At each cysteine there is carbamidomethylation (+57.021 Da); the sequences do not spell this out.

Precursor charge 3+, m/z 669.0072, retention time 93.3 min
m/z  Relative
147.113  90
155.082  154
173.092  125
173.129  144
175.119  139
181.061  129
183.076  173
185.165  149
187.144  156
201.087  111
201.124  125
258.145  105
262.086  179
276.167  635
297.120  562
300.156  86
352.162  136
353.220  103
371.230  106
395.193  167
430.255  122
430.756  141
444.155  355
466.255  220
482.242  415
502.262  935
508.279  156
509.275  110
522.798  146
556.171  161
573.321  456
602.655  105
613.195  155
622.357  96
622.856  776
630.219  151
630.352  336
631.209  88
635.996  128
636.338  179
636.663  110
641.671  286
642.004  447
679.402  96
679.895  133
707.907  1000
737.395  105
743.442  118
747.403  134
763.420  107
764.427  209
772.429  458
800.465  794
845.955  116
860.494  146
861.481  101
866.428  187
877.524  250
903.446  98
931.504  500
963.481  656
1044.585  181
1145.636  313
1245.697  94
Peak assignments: {"707.907": "y13 2+", "502.262": "y4", "800.465": "y7", "622.856": "y11 2+", "276.167": "y2", "297.120": "b3-H2O", "931.504": "y8", "772.429": "y14 2+", "573.321": "y10 2+", "444.155": "b4-H2O", "630.352": "y5", "1145.636": "y10", "466.255": "y8 2+", "1044.585": "y9", "262.086": "int(NM(+15.99))", "183.076": "b2-H2O", "630.219": "b6-H2O", "522.798": "y9 2+", "173.129": "int(VT-CO)", "175.119": "y1", "173.092": "a2", "201.124": "int(VT)", "743.442": "y6", "845.955": "y15 2+", "201.087": "b2", "763.420": "y14-H2O 2+", "371.230": "int(GIVT)", "679.402": "y12 2+", "631.209": "b6-NH3", "300.156": "int(EGI)"}
Plausible peptides:
1. EANM(+15.99)EGIVTIMGLKPETR | almost certain, 99%
Molecular formula: C84H145N23O29S2
Cleavages seen: 15 of 17
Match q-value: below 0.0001
Neutral mass: 2004.000 Da
Order not fixed by the main ion series: E1-A2, P15-E16

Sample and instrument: Origin (species): Mus musculus. Retinal proteomes of inherited retinal degeneration mouse models were compared with age- and sex-matched wild-type mice to find shared disease pathways and possible drug targets in retinitis pigmentosa. This set holds the rd10 cohort reared in darkness to postnatal day 28, then moved to cyclic light and sampled at postnatal day 38, with 6 rd10 and 6 wild-type retinas analysed by data-dependent acquisition. Recorded for this sample: material: retina; genotype: wild type; health: healthy; time: postnatal day 38; setting: dark rearing to postnatal day 28, then cyclic light rearing for 9 days; sex: male. Peptides were produced with trypsin as the protease. Acquired on Q Exactive with HCD.